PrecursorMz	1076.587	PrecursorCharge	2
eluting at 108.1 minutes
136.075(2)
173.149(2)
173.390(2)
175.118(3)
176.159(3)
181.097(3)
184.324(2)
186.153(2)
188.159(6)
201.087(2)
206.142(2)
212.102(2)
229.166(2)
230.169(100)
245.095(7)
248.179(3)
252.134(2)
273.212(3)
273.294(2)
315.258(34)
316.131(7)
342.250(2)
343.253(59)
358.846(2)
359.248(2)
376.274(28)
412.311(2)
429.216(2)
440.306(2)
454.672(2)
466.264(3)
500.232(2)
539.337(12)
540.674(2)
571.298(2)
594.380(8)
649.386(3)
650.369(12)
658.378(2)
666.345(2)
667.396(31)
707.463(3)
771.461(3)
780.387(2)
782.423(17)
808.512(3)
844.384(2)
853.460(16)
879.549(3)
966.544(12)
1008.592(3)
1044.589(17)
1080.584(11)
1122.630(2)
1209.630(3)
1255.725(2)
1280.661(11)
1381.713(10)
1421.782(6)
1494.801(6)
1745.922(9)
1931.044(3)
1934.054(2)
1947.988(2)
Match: (tmt)-LPM(ox)ALTAENLADQYK(tmt) (99%)
Mods: a TMT 6/10/11-plex tag on the N-terminus, oxidation on M3 and a TMT 6/10/11-plex tag on K15; Theoretical neutral mass: 2151.1651 Da; Matched intensity: 87%; Source protein: HL08109p (Acaa, Q9VL70); Protein positions: 161-175; Stretches of unproven order: M3-A4
Peak identities: intact tag = 230.169, b1+ = 343.253, a1+ = 315.258, y3+ = 667.396, y1+ = 376.274, y4+ = 782.423, p-CH4SO++ = 1044.589, y5+ = 853.460, y6+ = 966.544, y2+ = 539.337, y3-NH3+ = 650.369, y9+ = 1280.661, y7+ = 1080.584, y10+ = 1381.713, y14-CH4SO+ = 1745.922, b4-CH4SO+ = 594.380, int(PM(ox)A) = 316.131, int(PM(ox)) = 245.095, b12-CH4SO+ = 1421.782, y11+ = 1494.801, b6-CH4SO+ = 808.512, b5-CH4SO+ = 707.463, b8-CH4SO+ = 1008.592, b5+ = 771.461, y8+ = 1209.630, y3-H2O+ = 649.386, b7-CH4SO+ = 879.549, b2+ = 440.306, b9-CH4SO+ = 1122.630, b4+ = 658.378, int(PM(ox)AL) = 429.216, a2+ = 412.311, imm Y = 136.075, int(AE) = 201.087, y1-NH3+ = 359.248

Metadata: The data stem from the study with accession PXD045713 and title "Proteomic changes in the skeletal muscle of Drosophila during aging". Sample: Drosophila melanogaster. The sample: run type: fraction series; strain: w1118; material: thorax (skeletal muscle), male; mixed conditions: age 1 week and 8 weeks; fraction: 4. Enzyme used for proteolysis: trypsin. Instrument: Orbitrap Fusion, HCD.